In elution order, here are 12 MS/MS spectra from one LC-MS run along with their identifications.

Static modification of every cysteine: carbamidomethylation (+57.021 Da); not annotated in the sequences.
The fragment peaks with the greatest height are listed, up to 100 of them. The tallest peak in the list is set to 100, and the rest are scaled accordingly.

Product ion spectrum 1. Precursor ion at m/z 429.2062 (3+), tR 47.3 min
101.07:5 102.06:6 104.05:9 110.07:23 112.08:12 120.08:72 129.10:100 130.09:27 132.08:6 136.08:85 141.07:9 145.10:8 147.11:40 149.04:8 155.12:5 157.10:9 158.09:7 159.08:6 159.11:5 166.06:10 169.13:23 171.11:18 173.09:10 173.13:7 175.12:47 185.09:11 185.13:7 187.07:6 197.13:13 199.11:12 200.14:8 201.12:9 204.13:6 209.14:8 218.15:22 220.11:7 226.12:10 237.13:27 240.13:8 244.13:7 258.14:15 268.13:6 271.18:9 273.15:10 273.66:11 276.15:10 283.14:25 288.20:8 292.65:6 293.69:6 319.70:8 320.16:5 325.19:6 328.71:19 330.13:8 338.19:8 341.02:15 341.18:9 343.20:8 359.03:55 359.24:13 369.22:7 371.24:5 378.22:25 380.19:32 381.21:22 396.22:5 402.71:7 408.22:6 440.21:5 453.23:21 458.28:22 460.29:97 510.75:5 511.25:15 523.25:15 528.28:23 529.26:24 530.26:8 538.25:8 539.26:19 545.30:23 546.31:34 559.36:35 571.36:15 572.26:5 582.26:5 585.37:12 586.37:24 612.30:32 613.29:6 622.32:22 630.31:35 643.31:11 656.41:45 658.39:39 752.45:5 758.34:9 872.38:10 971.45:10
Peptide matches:
1. ADKVNDDFYAK [0.99]
Peak identities:
120.08 immonium F
129.10 y1-H2O
130.09 y1-NH3
136.08 immonium Y
147.11 y1
159.08 a2
187.07 b2
199.11 b4-NH3^2
200.14 y2-H2O
201.12 y2-NH3
218.15 y2
343.20 internal DKV
381.21 y3
396.22 b4-H2O
511.25 b5-NH3
528.28 b5
643.31 b6
758.34 b7
872.38 y7
971.45 y8

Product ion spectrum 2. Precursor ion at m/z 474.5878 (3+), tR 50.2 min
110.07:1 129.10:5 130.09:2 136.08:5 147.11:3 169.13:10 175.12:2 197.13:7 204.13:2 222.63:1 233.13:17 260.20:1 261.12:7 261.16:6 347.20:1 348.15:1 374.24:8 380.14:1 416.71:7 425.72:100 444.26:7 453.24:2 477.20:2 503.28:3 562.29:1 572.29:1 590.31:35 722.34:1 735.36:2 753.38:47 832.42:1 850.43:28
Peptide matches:
1. TTHLPNSNLPATR [0.90]
Peak identities:
110.07 immonium H
175.12 y1
222.63 y4^2
347.20 y3
444.26 y4
453.24 b4
Looks chimeric with: VPYSELGGK (2+), giving y1 147.11, b2 197.13, y2 204.13, y3 261.16, y4 374.24, y5 503.28, y6 590.31, y7 753.38, y8 850.43

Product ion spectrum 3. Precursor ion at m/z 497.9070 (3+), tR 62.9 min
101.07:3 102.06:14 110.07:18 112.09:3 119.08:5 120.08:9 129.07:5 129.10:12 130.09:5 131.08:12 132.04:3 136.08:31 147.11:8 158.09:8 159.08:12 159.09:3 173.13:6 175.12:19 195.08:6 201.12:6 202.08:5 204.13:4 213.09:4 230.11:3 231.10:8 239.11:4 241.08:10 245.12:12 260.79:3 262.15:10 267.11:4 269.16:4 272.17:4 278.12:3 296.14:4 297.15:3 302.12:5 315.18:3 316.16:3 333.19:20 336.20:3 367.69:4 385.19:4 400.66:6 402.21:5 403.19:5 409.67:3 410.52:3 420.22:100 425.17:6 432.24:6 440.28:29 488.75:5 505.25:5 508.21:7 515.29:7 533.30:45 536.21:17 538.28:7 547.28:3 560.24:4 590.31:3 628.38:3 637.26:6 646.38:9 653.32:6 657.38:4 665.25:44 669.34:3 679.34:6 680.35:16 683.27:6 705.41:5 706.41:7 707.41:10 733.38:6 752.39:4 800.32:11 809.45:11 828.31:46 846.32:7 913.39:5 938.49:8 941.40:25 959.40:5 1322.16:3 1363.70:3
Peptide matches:
1. EESAHEYLLSASR [0.99]
Peak identities:
102.06 a1
110.07 immonium H
112.09 immonium R-NH3
131.08 internal SA-CO
136.08 immonium Y
158.09 y1-NH3
159.08 internal SA
173.13 internal LS-CO
175.12 y1
201.12 internal LS
231.10 a2
239.11 internal HE-CO
241.08 b2-H2O
245.12 y2-NH3
262.15 y2
267.11 internal HE
278.12 internal SAH-H2O
296.14 internal SAH
315.18 y3-H2O
316.16 y3-NH3
333.19 y3
402.21 y4-H2O
403.19 y4-NH3
420.22 y4
425.17 internal ESAH
515.29 y5-H2O
533.30 y5
536.21 b5-H2O
538.28 y9^2
628.38 y6-H2O
646.38 y6
665.25 b6-H2O
683.27 b6
809.45 y7
828.31 b7-H2O
846.32 b7
938.49 y8
941.40 b8-H2O
959.40 b8

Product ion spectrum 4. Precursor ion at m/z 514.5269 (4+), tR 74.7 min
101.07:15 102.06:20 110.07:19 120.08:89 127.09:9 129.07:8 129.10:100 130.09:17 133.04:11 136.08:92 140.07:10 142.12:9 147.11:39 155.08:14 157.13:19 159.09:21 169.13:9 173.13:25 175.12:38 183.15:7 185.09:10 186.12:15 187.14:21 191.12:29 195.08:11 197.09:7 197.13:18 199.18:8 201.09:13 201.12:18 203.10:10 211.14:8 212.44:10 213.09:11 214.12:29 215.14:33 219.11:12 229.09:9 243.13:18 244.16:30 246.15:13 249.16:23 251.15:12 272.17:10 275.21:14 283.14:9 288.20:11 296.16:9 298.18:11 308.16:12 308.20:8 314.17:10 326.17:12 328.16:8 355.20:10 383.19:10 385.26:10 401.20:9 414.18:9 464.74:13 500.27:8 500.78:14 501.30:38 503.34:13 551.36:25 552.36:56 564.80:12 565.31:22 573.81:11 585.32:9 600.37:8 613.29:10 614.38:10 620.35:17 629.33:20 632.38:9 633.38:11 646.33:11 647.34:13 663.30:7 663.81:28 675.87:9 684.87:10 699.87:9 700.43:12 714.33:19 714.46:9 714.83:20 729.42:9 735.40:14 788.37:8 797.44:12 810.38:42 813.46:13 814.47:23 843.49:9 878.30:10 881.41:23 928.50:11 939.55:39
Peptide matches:
1. ETIELTEDGKPLEVPEKK [0.99]
Peak identities:
102.06 a1
129.10 y1-H2O
130.09 y1-NH3
147.11 y1
203.10 a2
213.09 b2-H2O
251.15 y4^2
275.21 y2
326.17 b3-H2O
501.30 y4
600.37 y5
620.35 y11^2
675.87 y12-H2O^2
684.87 y12^2
729.42 y6
735.40 y13^2
939.55 y8

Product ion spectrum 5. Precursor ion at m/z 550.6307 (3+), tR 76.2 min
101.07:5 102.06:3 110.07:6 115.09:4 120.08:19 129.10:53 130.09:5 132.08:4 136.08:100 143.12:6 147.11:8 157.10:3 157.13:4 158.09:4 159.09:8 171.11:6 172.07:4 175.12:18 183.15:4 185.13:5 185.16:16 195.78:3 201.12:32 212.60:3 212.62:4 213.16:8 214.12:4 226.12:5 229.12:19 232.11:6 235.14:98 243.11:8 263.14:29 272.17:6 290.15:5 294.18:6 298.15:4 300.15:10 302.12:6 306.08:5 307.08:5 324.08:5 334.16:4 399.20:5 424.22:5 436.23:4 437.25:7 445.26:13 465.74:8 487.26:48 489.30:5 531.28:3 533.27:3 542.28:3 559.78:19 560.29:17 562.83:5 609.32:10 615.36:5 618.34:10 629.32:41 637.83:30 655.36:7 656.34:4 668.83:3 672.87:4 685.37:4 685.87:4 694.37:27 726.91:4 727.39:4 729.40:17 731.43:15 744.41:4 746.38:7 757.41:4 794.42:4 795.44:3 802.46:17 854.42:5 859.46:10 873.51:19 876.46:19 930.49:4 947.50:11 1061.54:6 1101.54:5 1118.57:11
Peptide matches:
1. YVIGVGNAFNKPQSR [0.99]
Peak identities:
101.07 immonium Q
120.08 immonium F
129.10 internal GV-CO
136.08 immonium Y
143.12 internal IG-CO
157.10 internal GV
158.09 y1-NH3
171.11 internal IG
172.07 internal GN
175.12 y1
185.16 internal VI-CO
213.16 internal VI
214.12 internal GVG
226.12 internal PQ
235.14 a2
243.11 internal GNA
263.14 b2
465.74 y8-NH3^2
487.26 y4
531.28 y9^2
559.78 y10^2
609.32 y11^2
615.36 y5
629.32 y12-NH3^2
637.83 y12^2
685.37 b7-H2O
685.87 b13-H2O^2
694.37 y13^2
729.40 y6
876.46 y7
930.49 y8-NH3
947.50 y8
1061.54 y9
1101.54 y10-NH3
1118.57 y10
Looks chimeric with: DLAALEDKVK (2+), giving y1 147.11, b2 229.12, b3 300.15, y4 489.30, y5 618.34, y6 731.43, y7 802.46

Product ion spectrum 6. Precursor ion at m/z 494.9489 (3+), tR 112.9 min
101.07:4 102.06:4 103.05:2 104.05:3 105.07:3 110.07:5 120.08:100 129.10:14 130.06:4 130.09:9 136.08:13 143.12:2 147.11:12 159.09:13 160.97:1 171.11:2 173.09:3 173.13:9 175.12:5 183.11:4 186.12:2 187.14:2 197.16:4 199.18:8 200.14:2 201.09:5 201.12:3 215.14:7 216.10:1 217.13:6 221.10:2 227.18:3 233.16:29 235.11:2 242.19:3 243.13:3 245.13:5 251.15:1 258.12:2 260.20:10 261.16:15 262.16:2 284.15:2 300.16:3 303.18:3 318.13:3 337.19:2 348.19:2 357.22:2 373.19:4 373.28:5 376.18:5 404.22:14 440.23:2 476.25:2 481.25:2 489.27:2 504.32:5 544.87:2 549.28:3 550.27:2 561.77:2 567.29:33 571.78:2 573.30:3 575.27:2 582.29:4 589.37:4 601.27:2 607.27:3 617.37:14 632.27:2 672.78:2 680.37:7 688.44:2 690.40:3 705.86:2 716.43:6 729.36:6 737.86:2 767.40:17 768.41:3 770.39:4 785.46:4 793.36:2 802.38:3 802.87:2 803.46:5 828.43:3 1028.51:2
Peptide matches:
1. KLDFLVSIYTQR [0.99]
Peak identities:
101.07 immonium Q
120.08 immonium F
136.08 immonium Y
173.13 internal SI-CO
175.12 y1
183.11 internal SI-H2O
201.12 internal SI
233.16 internal FL-CO
242.19 b2
261.16 internal FL
284.15 y4^2
303.18 y2
357.22 b3
376.18 internal LDF
404.22 y3
489.27 parent-NH3^3
549.28 y4-H2O
550.27 y4-NH3
567.29 y4
589.37 a5
617.37 b5
680.37 y5
688.44 a6
716.43 b6
767.40 y6
803.46 b7

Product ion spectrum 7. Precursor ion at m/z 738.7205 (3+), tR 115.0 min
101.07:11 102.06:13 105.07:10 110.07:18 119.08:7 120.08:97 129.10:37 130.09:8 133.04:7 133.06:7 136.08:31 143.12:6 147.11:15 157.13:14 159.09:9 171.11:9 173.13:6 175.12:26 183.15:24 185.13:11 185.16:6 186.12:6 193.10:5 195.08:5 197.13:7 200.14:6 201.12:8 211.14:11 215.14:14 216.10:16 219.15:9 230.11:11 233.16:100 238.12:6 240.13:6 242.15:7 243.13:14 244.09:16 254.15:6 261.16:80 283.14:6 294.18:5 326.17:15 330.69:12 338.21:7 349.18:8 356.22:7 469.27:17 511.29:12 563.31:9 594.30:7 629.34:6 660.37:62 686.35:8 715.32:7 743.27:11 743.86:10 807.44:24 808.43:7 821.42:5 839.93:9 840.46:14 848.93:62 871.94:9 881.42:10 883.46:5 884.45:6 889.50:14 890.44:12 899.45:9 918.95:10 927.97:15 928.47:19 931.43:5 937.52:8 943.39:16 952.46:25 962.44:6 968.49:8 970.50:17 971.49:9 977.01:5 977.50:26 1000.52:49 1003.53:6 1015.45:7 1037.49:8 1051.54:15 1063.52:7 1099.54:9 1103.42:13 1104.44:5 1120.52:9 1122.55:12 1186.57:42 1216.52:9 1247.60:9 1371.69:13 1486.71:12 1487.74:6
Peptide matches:
1. LFVGTPIDGKSEYFPTLSSR [0.99]
Peak identities:
102.06 immonium E
120.08 immonium F
136.08 immonium Y
173.13 internal LS-CO
175.12 y1
183.15 internal PI-CO
186.12 internal GK
197.13 internal TL-H2O
201.12 internal LS
211.14 internal PI
215.14 internal TL
233.16 a2
261.16 b2
326.17 internal PID
330.69 y6^2
349.18 y3
511.29 internal PIDGK
563.31 y5
660.37 y6
686.35 y12^2
743.86 y13^2
807.44 y7
839.93 y15-H2O^2
848.93 y15^2
890.44 y16-H2O^2
899.45 y16^2
918.95 y17-H2O^2
927.97 y17^2
928.47 y17^2 M+1
968.49 b18-NH3^2
970.50 y8
977.01 b18^2
977.50 y18^2
1099.54 y9
1186.57 y10
1371.69 y12
1486.71 y13

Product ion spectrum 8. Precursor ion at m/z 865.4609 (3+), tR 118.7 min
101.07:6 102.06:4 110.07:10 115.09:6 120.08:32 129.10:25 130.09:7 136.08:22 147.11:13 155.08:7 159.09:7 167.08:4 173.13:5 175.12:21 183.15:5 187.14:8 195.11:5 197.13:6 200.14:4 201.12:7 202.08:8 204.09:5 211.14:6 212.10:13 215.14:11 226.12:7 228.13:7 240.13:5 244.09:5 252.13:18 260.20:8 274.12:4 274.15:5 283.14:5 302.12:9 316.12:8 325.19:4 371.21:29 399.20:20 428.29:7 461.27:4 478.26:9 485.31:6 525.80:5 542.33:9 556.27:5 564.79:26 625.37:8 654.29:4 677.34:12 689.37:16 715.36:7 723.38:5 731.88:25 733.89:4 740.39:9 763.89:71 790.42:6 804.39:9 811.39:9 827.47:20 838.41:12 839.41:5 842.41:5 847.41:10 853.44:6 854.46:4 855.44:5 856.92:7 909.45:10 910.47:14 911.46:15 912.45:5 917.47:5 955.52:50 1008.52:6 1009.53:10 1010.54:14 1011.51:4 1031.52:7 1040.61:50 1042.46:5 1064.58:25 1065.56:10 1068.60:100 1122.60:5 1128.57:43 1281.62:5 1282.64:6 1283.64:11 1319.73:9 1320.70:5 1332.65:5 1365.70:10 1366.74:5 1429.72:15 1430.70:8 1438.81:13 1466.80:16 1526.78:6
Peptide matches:
1. LTVLREDQLPPGFPNIDM(+15.99)GPQLK [0.99]
Peak identities:
101.07 immonium Q
102.06 immonium E
120.08 immonium F
129.10 y1-H2O
130.09 y1-NH3
147.11 y1
155.08 internal PG
173.13 internal TV-CO
183.15 internal LP-CO
187.14 a2
195.11 internal PP
197.13 b2-H2O
200.14 internal NI-CO
201.12 internal TV
211.14 internal LP
212.10 internal PN
215.14 b2
226.12 internal PQ
228.13 internal NI
244.09 internal DQ
252.13 internal PPG
260.20 y2
283.14 internal GPQ
325.19 internal PNI
399.20 internal PPGF
478.26 b8^2
485.31 y4
525.80 b9-H2O^2
542.33 y5
556.27 y10-NH3^2
564.79 y10^2
625.37 y6-CH4SO
689.37 y6
715.36 y13^2
731.88 y14-CH4SO^2
733.89 b13^2
740.39 y7-CH4SO
763.89 y14^2
804.39 y7
827.47 b7
917.47 y8
955.52 b8
1031.52 y9
1040.61 a9
1064.58 y10-CH4SO
1068.60 b9
1128.57 y10
1319.73 b12
1332.65 y12
1429.72 y13
1438.81 a13
1466.80 b13
1526.78 y14

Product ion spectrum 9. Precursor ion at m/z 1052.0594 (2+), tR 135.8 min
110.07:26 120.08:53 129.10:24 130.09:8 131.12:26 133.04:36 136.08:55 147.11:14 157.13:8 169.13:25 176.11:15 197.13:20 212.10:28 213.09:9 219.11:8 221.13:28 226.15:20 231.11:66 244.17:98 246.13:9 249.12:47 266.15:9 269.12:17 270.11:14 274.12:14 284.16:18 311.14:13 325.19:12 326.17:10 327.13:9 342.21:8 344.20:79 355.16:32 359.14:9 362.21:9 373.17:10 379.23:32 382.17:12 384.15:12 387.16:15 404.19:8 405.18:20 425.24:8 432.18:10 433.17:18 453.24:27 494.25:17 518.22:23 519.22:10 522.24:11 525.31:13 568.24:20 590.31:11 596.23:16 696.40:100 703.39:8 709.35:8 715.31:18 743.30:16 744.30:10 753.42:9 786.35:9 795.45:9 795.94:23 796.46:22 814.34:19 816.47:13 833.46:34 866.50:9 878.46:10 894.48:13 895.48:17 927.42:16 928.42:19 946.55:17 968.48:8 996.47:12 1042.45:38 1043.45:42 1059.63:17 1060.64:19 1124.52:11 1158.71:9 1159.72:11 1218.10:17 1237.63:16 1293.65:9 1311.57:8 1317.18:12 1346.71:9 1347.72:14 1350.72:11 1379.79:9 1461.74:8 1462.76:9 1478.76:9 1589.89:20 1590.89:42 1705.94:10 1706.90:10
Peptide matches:
1. LDPVSLQILQTWNTSYPK [0.99]
Peak identities:
129.10 y1-H2O
130.09 y1-NH3
136.08 immonium Y
147.11 y1
226.15 y2-H2O
244.17 y2
326.17 b3
425.24 b4
494.25 y4
709.35 y6
753.42 b7
866.50 b8
996.47 y8
1124.52 y9
1237.63 y10
1350.72 y11
1461.74 y12-NH3
1462.76 y12-NH3 M+1
1478.76 y12
Looks chimeric with: FTLCPNGYYFAIDPNGYVLLHPNLQPK (3+), giving b2 249.12, b3 362.21, b4 522.24, y6 696.40, y7 833.46, y9 1059.63, y14 1589.89

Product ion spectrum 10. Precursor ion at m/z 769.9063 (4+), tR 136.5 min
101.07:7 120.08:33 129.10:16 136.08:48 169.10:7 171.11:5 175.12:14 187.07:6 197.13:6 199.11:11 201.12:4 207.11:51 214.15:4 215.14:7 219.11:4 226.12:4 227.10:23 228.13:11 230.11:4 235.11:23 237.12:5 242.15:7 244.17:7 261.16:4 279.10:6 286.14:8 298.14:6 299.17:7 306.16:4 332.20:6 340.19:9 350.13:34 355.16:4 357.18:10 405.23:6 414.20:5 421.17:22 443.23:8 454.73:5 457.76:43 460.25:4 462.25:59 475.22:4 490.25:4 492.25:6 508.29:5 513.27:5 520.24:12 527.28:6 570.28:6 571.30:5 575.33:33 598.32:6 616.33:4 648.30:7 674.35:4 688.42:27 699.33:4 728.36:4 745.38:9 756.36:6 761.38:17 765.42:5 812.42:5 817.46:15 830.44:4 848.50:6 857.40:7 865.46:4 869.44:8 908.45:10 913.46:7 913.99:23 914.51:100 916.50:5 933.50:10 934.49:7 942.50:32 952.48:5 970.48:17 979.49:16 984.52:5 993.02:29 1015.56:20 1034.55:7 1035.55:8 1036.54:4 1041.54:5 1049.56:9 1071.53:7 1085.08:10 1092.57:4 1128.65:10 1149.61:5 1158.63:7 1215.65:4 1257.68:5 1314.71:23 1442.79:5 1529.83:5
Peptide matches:
1. AYDAVQLFALTGPAESKGEITPELLGVMR [0.99]
Peak identities:
101.07 immonium Q
120.08 immonium F
136.08 immonium Y
169.10 internal PA
171.11 internal AV
175.12 y1
187.07 internal DA
197.13 internal LT-H2O
199.11 internal TP
207.11 a2
214.15 internal QL-CO
215.14 internal LT
219.11 internal FA
226.12 internal GPA
227.10 internal PE
228.13 internal VQ
235.11 b2
242.15 internal QL
261.16 internal LF
279.10 internal YD
286.14 internal DAV
298.14 internal PAE
299.17 internal AVQ
306.16 y2
332.20 internal LFA
340.19 internal PEL
350.13 b3
355.16 internal GPAE
405.23 y3
414.20 internal DAVQ
421.17 b4
457.76 y8^2
460.25 internal QLFA
462.25 y4
492.25 a5
508.29 y9^2
513.27 internal PAESK
520.24 b5
575.33 y5
648.30 b6
688.42 y6
761.38 b7
765.42 y14^2
817.46 y7
865.46 y16^2
908.45 b8
913.99 y17^2
914.51 y8
933.50 y18-H2O^2
942.50 y18^2
979.49 b9
993.02 y19^2
1015.56 y9
1049.56 y20^2
1085.08 y21^2
1092.57 b10
1128.65 y10
1149.61 y22-H2O^2
1158.63 y22^2
1257.68 y11
1314.71 y12
1442.79 y13
1529.83 y14

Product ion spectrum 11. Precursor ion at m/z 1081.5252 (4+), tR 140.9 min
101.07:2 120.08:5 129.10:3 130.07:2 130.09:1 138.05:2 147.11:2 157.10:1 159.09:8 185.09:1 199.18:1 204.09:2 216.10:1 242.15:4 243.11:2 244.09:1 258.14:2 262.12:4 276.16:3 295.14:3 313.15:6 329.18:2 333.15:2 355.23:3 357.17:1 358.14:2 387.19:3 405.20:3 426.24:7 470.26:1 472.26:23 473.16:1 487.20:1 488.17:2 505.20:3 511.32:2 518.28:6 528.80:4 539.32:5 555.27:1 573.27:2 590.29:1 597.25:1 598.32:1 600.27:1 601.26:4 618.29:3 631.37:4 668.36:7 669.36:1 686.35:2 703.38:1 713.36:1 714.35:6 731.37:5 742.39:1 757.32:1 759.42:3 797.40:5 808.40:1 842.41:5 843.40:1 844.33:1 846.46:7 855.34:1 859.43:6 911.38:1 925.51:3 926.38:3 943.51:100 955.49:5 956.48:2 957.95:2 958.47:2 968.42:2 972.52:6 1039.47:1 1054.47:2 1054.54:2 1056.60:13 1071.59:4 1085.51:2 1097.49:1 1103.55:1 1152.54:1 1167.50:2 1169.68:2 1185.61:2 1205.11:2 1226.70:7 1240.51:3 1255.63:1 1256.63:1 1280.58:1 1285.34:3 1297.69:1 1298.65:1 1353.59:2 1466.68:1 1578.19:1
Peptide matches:
1. FNAGDLLQIVNQDDANWWQACHVEGGSAGLIPSQLLEEK [0.99]
Peak identities:
101.07 immonium Q
120.08 immonium F
129.10 y1-H2O
130.09 y1-NH3
147.11 y1
157.10 internal PS-CO
159.09 immonium W
185.09 internal PS
216.10 internal SQ
242.15 internal LQ
243.11 internal NQ
244.09 internal QD
258.14 y2-H2O
262.12 b2
276.16 y2
295.14 internal PSQ-H2O
313.15 internal PSQ
329.18 internal SQL
333.15 b3
355.23 internal LLQ
358.14 internal NQD
387.19 y3-H2O
405.20 y3
426.24 internal IPSQ
470.26 internal DLLQ
472.26 y8^2
473.16 internal NQDD
487.20 b5-H2O
488.17 b5-NH3
505.20 b5
518.28 y4
528.80 y9^2
539.32 internal PSQLL
590.29 a6
600.27 b6-H2O
601.26 b6-NH3
618.29 b6
631.37 y5
668.36 internal PSQLLE
703.38 a7
713.36 b7-H2O
714.35 b7-NH3
731.37 b7
742.39 y6-NH3
759.42 y6
842.41 b8-NH3
846.46 y7
859.43 b8
925.51 y8-H2O
943.51 y8
955.49 b9-NH3
972.52 b9
1056.60 y9
1071.59 b10
1103.55 y21-NH3^2
1169.68 y10
1226.70 y11

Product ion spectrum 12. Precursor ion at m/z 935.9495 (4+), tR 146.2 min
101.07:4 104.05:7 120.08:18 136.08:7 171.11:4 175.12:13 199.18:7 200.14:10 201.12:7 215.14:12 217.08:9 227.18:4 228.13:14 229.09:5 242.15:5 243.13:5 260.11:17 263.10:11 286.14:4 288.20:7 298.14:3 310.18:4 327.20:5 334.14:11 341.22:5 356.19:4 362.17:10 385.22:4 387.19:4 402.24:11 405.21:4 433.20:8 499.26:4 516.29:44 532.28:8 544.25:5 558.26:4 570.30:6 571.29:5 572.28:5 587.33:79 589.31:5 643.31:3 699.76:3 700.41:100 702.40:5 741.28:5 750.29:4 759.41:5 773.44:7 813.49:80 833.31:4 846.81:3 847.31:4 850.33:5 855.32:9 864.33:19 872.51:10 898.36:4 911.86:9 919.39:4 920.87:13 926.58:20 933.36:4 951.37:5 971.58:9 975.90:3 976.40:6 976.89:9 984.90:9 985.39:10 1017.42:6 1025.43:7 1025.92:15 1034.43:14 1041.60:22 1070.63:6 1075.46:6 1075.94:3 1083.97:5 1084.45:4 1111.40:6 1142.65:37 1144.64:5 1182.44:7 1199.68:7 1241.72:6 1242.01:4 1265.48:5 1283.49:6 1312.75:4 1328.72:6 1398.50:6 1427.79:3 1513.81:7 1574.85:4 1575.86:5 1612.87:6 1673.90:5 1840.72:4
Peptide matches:
1. EIYCHM(+15.99)TCATDTNNIQVVFDAVTDIIIANNLR [0.99]
Peak identities:
101.07 immonium Q
104.05 immonium M
120.08 immonium F
136.08 immonium Y
171.11 internal AV
175.12 y1
199.18 internal II-CO
200.14 internal NI-CO
201.12 internal VT
215.14 a2
217.08 internal TD
227.18 internal II
228.13 internal NI
229.09 internal NN
242.15 internal IQ
243.13 b2
263.10 internal FD
286.14 internal DAV
288.20 y2
327.20 internal QVV
334.14 internal FDA
341.22 internal IQV
356.19 internal NIQ
362.17 internal VFD
385.22 y3-NH3
402.24 y3
433.20 internal VFDA
499.26 y4-NH3
516.29 y4
570.30 y5-NH3
587.33 y5
699.76 b11^2
700.41 y6
741.28 b12-H2O^2
750.29 b12^2
813.49 y7
850.33 b6
855.32 b14-H2O^2
864.33 b14^2
911.86 b15-H2O^2
920.87 b15^2
926.58 y8
933.36 b7-H2O
951.37 b7
975.90 b16-H2O^2
976.40 b16-NH3^2
984.90 b16^2
1025.43 b17-H2O^2
1025.92 b17-NH3^2
1034.43 b17^2
1041.60 y9
1075.46 b18-NH3^2
1083.97 b18^2
1111.40 b8
1142.65 y10
1182.44 b9
1241.72 y11
1242.01 b21-NH3^2
1265.48 b10-H2O
1283.49 b10
1312.75 y12
1398.50 b11
1427.79 y13
1574.85 y14
1673.90 y15
1840.72 b15
Looks chimeric with: MQVNAEEVVVGDLVEIK (2+), giving b2 260.11, b5 544.25, y7 773.44, y8 872.51, y9 971.58, y11 1199.68, y12 1328.72, y14 1513.81, y15 1612.87

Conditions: Organism of origin: Mus musculus. Recorded for this sample: genotype: wild type; material: forebrain; extract: integral membrane fraction (carbonate-extracted); time: adult. Proteolysis was carried out with trypsin.